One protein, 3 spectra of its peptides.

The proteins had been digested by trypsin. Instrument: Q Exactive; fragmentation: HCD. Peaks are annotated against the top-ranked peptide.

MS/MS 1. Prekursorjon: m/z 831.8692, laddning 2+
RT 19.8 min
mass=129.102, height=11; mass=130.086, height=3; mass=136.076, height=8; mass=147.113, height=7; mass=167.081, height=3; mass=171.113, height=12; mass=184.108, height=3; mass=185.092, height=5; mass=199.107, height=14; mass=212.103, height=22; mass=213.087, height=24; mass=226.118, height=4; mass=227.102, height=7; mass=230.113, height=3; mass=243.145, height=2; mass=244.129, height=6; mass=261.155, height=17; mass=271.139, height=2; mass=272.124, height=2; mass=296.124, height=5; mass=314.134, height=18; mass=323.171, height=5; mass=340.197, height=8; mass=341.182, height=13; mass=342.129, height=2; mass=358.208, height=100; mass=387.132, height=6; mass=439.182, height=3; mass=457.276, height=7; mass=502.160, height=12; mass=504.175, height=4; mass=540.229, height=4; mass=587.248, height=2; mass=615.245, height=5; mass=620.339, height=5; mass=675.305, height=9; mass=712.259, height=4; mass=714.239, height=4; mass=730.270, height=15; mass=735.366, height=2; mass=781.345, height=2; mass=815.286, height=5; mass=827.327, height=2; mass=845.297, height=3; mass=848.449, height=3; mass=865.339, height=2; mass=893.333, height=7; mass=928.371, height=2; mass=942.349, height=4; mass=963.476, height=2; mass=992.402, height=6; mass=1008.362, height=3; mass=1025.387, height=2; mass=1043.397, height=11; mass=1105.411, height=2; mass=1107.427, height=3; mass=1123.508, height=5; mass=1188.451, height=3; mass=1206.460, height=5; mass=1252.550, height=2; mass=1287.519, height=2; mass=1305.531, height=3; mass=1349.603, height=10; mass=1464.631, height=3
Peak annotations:
y1 +K 147.113
y2 +N 261.155
y3 +P 358.208
y4 +V 457.276
y5 +Y 620.339
y6 +D 735.366
y7 +L 848.449
y8 +D 963.476
y9 +C(cam) 1123.508
y10 +E 1252.550
y11 +P 1349.603
y11^2 675.305
y12 +D 1464.631
y13^2 +P 781.345
b2 +TP 199.107
b3 +D 314.134
b5 +PE 540.229
b7 +C(cam)D 815.286
b8 +L 928.371
b9 +D 1043.397
b10 +Y 1206.460
b11 +V 1305.531
y1-H2O 129.102
y1-NH3 130.086
y2-H2O 243.145
y2-NH3 244.129
y3-H2O 340.197
y3-NH3 341.182
b3-H2O 296.124
b9-H2O 1025.387
b10-H2O 1188.451
b11-H2O 1287.519
a2 171.113
PN-CO internal 184.108
PD-CO internal 185.092
PN internal 212.103
PD internal 213.087
PE internal 227.102
DPE internal 342.129
PEC(cam) internal 387.132
PDPE internal 439.182
DPEC(cam) internal 502.160
C(cam)DLD internal 504.175
PEC(cam)DL internal 615.245
PDPEC(cam)D internal 714.239
PEC(cam)DLD internal 730.270
immonium Y 136.076
First choice: TPDPEC(cam)DLDYVPNK (99%)

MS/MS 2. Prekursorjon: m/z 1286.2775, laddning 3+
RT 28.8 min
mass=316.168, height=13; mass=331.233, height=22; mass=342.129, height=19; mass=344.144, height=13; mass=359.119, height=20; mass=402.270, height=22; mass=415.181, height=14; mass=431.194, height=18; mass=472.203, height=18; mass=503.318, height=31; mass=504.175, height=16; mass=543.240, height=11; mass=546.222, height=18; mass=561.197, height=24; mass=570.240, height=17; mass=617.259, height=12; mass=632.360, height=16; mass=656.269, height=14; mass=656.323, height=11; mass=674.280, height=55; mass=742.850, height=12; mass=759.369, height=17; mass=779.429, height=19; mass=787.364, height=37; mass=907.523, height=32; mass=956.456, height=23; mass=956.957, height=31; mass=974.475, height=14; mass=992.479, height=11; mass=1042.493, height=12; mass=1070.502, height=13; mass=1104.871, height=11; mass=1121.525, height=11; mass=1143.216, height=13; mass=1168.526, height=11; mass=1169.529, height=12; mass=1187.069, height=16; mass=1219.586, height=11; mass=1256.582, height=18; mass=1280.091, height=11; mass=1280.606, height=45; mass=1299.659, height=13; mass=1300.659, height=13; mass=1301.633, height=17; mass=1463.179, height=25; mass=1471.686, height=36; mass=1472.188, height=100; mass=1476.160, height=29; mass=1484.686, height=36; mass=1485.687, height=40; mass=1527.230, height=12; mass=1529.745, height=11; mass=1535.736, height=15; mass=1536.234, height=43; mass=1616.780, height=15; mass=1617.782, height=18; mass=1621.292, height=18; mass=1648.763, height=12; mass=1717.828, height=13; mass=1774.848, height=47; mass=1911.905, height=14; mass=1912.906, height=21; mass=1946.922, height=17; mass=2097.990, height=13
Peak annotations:
y3 +AIK 331.233
y4 +A 402.270
y5 +T 503.318
y6 +E 632.360
y7 +F 779.429
y8 +K 907.523
y11 +YND 1299.659
y13 +TE 1529.745
y14 +S 1616.780
y15 +T 1717.828
y16 +G 1774.848
y17 +H 1911.905
y17^2 956.456
y21^2 1187.069
y26^2 1471.686
y27^2 +K 1535.736
b3 +MAI 316.168
b4 +D 431.194
b5 +D 546.222
b6 +A 617.259
b7 +G 674.280
b8 +I 787.364
b12 1256.582
b14 +ID 1484.686
b14^2 742.850
b20^2 1070.502
y26-NH3^2 1463.179
y27-NH3^2 1527.230
b7-H2O 656.269
a8 759.369
precursor-NH3^3 1280.606
PED internal 342.129
IDD internal 344.144
DDAG internal 359.119
AIDD internal 415.181
PEDID internal 570.240
y17^2+i 956.957
y11+i 1300.659
y26^2+i 1472.188
b14+i 1485.687
y27^2+i 1536.234
y14+i 1617.782
y17+i 1912.906
First choice: MAIDDAGIKPEDIDYINAHGTSTEYNDKFETAAIK (99%)

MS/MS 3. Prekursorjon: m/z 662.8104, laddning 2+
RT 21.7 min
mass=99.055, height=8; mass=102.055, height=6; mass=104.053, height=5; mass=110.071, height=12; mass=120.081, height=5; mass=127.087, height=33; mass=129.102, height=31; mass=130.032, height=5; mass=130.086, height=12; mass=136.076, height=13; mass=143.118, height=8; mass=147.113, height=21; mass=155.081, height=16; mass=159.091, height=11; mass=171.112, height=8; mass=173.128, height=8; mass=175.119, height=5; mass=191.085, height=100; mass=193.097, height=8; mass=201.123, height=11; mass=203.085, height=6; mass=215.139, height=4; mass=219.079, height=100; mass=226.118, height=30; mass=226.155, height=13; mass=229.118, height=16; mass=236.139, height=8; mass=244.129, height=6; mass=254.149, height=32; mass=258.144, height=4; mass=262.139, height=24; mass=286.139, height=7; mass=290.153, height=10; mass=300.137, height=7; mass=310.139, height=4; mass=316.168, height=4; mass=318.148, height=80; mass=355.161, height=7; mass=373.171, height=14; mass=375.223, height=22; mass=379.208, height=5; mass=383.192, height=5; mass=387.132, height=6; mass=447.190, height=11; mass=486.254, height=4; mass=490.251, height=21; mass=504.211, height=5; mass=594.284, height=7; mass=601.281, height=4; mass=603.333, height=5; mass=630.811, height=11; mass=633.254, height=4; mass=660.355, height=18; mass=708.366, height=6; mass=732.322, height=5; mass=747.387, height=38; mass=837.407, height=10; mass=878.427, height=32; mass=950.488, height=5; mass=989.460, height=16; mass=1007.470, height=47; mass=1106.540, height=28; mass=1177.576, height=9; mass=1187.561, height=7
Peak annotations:
y1 +K 147.113
y2 +D 262.139
y3 +L 375.223
y4 +D 490.251
y5 +L 603.333
y6 +G 660.355
y7 +S 747.387
y8 +M 878.427
y9 +E 1007.470
y10 +V 1106.540
y11 +A 1177.576
b2 +M(ox)A 219.079
b3 +V 318.148
b4 +E 447.190
y1-H2O 129.102
y1-NH3 130.086
y2-H2O 244.129
y9-H2O 989.460
b2-CH4SO 155.081
b3-CH4SO 254.149
b3-H2O 300.137
b4-CH4SO 383.192
a2 191.085
a3 290.153
precursor-CH4SO^2 630.811
VE-CO internal 201.123
VE internal 229.118
SGL internal 258.144
GLD internal 286.139
SGLD internal 373.171
immonium E 102.055
immonium M 104.053
First choice: M(ox)AVEMSGLDLDK (99%)
Probable co-eluting peptide: GLGHTGGTIDKLESIEGFR, 3+, precursor 663.01. Ions: b2 171.112, y1 175.119, y3 379.208, y6 708.366, y7 837.407, y8 950.488

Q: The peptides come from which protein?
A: 3-oxoacyl-[acyl-carrier-protein] synthase 2 (Cthe_0932, A3DDY7, Acetivibrio thermocellus).

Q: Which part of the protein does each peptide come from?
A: MAVEMSGLDLDK (83-94), MAIDDAGIKPEDIDYINAHGTSTEYNDKFETAAIK (284-318), TPDPECDLDYVPNK (369-382).

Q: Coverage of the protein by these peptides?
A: 61/411 residues (15%).